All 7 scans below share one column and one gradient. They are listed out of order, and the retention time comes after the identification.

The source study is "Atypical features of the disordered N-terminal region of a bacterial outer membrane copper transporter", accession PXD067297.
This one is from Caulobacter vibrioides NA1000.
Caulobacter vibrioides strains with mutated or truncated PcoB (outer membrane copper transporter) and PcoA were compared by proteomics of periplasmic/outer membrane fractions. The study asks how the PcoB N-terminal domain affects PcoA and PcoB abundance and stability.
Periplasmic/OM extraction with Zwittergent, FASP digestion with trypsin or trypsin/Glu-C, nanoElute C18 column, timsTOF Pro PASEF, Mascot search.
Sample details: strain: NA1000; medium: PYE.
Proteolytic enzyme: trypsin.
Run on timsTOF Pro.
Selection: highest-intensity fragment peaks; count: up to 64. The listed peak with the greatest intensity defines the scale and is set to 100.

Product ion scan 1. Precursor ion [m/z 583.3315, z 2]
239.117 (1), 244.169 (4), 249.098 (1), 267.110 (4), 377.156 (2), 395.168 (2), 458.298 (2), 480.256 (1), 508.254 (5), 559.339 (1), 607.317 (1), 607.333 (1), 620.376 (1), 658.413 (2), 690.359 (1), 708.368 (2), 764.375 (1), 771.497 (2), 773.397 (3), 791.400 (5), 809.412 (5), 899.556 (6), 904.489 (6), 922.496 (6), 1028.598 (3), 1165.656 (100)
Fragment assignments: 239.117 a2; 244.169 y2; 249.098 b2-H2O; 267.110 b2; 377.156 b3-H2O; 395.168 b3; 458.298 y4; 480.256 a4; 508.254 b4; 559.339 y5; 607.317 b5; 658.413 y6; 690.359 b6-H2O; 708.368 b6; 771.497 y7; 791.400 b7-H2O; 809.412 b7; 899.556 y8; 904.489 b8-H2O; 922.496 b8; 1028.598 y9; 1165.656 precursor
Top candidate: HEQIVTTLPK
Est. probability: 0.99
Alternative assignments: n/a
Recorded at 19.9 min

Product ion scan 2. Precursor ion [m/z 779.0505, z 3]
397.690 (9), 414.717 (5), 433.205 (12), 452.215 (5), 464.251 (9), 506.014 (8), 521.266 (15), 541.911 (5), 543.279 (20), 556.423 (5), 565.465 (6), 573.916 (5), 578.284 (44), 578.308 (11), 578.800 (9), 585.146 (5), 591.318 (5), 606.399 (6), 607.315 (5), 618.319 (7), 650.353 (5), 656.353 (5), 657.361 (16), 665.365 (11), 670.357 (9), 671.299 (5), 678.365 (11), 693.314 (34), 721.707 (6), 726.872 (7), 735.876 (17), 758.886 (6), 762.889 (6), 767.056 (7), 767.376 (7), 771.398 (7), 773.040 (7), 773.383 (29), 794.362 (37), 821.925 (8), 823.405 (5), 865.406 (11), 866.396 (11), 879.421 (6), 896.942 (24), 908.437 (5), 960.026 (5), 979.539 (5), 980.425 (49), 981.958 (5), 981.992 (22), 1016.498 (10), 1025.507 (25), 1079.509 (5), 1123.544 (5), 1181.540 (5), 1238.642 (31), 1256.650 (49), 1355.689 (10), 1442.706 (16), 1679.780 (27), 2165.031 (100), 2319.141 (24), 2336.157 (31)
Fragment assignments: 397.690 y8++; 433.205 y9++; 464.251 y4; 521.266 y5; 543.279 b6; 578.284 y6; 578.308 b11++; 656.353 b7; 678.365 b13++; 693.314 y7; 726.872 b14-H2O++; 735.876 b14++; 762.889 b15-NH3++; 771.398 b8; 773.040 precursor-H2O+++; 773.383 precursor-NH3+++; 794.362 y8; 821.925 b16++; 865.406 y9; 879.421 b17++; 896.942 y17++; 980.425 y10; 981.992 y19++; 1016.498 y20-H2O++; 1025.507 y20++; 1079.509 y11; 1123.544 y22-H2O++; 1238.642 b12-H2O; 1256.650 b12; 1679.780 y16; 2165.031 y21
Top candidate: AVDSGLLDRLDTVDATDGGTTSR
Est. probability: 0.99
Alternative assignments: n/a
Recorded at 36.6 min

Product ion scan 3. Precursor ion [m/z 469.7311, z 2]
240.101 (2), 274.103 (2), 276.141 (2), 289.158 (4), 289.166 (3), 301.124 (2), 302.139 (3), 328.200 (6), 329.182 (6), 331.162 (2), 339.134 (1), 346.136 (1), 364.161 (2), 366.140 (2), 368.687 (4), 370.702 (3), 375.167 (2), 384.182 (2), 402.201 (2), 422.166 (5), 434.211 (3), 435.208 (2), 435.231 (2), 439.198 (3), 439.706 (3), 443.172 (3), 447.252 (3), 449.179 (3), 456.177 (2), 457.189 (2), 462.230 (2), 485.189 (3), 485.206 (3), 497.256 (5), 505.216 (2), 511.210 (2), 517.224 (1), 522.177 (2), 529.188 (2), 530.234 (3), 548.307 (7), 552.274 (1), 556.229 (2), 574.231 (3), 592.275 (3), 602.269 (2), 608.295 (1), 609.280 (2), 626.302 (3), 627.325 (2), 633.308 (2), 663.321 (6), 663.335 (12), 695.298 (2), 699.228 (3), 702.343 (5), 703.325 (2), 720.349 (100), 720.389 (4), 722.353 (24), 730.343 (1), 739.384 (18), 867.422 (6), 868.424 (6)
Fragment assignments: 274.103 int. GDT; 328.200 y3-H2O; 329.182 y3-NH3; 331.162 int. TTQ; 402.201 int. TTQA; 434.211 y8++; 447.252 y4; 548.307 y5; 663.335 y6; 702.343 y7-H2O; 703.325 y7-NH3; 720.349 y7; 867.422 y8; 868.424 y8 iso1
Top candidate: AFGDTTQAK
Est. probability: 0.99
Alternative assignments: n/a
Recorded at 11.0 min

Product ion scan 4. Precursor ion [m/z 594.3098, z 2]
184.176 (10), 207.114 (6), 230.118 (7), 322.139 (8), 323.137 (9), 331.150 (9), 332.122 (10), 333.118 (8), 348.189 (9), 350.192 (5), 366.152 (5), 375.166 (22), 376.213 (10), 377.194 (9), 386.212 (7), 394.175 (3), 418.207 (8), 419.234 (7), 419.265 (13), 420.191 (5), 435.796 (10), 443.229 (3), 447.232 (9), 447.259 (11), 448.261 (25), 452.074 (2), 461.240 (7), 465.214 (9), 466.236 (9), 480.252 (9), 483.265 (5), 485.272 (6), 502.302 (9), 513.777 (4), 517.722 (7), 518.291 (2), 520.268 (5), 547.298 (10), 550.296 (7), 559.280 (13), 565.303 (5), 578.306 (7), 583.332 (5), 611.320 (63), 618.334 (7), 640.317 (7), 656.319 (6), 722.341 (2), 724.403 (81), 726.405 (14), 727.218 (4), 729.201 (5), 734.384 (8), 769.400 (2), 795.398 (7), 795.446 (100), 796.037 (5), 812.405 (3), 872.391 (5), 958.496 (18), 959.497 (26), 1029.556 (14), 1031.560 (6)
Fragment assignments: 230.118 b3; 322.139 int. SAY; 375.166 b4-H2O; 419.234 int. AYAL; 447.259 int. ALYV; 448.261 y4; 559.280 b6-H2O; 611.320 y5; 722.341 b7-H2O; 724.403 y6; 795.446 y7; 958.496 y8; 1029.556 y9
Top candidate: ASAYALYVMAK
Est. probability: 0.99
Alternative assignments: n/a
Recorded at 33.7 min

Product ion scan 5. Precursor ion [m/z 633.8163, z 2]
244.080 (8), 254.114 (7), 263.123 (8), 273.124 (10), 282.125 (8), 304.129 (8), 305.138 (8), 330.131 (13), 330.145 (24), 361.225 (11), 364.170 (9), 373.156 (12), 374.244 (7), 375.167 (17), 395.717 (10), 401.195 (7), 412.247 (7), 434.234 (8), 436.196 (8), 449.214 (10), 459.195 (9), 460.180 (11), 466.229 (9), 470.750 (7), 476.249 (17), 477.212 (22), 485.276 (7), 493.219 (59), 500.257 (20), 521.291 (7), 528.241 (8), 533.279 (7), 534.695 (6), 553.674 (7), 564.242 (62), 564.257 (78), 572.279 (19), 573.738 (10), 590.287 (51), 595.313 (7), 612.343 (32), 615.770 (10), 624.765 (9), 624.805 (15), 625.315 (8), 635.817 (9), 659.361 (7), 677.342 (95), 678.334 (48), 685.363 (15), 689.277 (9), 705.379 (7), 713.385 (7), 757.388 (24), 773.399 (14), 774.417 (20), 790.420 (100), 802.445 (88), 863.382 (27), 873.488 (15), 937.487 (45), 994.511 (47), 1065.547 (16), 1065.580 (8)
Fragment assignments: 273.124 b3; 330.145 b4; 374.244 int. FII; 395.717 y7++; 436.196 y3; 449.214 a5; 459.195 b5-H2O; 460.180 b5-NH3; 477.212 b5; 493.219 y4; 500.257 y5-CH4SO; 533.279 y10++; 564.257 y5; 572.279 b6-H2O; 590.287 b6; 624.805 precursor-H2O++; 625.315 precursor-NH3++; 677.342 y6; 685.363 b7-H2O; 757.388 b8-NH3; 773.399 y7-NH3; 774.417 b8; 790.420 y7; 873.488 y8-CH4SO; 937.487 y8; 994.511 y9; 1065.547 y10
Top candidate: NSAGFIIAGM[+15.9949]NR
Est. probability: 0.99
Alternative assignments: n/a
Recorded at 26.7 min

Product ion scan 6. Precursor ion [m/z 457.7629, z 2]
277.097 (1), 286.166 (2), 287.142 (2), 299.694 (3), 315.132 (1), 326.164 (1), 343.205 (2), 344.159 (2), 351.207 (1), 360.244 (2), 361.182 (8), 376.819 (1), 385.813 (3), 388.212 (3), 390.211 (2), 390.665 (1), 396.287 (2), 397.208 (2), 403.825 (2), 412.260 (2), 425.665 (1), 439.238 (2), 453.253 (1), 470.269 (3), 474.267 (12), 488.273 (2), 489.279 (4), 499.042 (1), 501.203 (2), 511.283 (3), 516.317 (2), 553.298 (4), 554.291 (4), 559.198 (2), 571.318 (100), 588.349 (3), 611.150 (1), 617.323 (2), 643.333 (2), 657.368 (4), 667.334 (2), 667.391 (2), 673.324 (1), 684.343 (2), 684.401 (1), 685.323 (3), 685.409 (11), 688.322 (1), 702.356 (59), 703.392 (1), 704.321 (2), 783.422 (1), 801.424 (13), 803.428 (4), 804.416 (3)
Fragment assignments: 286.166 y5++; 344.159 y3-NH3; 361.182 y3; 397.208 int. PLGE; 474.267 y4; 554.291 y5-NH3; 571.318 y5; 684.343 y6-H2O; 685.323 y6-NH3; 702.356 y6; 783.422 y7-H2O; 801.424 y7
Top candidate: LVMPLGER
Est. probability: 0.90
Alternative assignments: n/a
Recorded at 29.7 min

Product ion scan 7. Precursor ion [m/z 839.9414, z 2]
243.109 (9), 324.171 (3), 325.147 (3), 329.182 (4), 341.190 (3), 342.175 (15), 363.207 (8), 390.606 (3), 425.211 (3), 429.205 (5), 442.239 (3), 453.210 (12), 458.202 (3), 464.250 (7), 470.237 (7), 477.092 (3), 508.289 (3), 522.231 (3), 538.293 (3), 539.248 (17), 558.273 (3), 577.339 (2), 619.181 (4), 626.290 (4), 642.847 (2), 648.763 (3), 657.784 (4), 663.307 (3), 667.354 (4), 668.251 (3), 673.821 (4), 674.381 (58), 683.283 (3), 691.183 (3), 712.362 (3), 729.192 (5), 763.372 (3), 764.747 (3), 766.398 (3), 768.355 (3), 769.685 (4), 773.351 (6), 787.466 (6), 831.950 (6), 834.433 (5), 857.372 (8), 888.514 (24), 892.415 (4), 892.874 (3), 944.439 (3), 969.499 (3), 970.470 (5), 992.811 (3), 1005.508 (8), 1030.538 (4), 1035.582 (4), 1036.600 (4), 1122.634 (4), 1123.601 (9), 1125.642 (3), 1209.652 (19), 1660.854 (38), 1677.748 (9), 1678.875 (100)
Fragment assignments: 243.109 b2; 324.171 b3-H2O; 325.147 b3-NH3; 342.175 b3; 442.239 a4; 453.210 b4-NH3; 464.250 y4; 470.237 b4; 539.248 b5-H2O; 577.339 y5; 626.290 b6-H2O; 674.381 y6; 773.351 b7-H2O; 787.466 y7; 888.514 y8; 892.415 b8; 1005.508 b9; 1035.582 y9; 1122.634 y10; 1209.652 y11; 1678.875 precursor
Top candidate: QNVQSSFTLPLTSTR
Est. probability: 0.99
Alternative assignments: n/a
Recorded at 37.8 min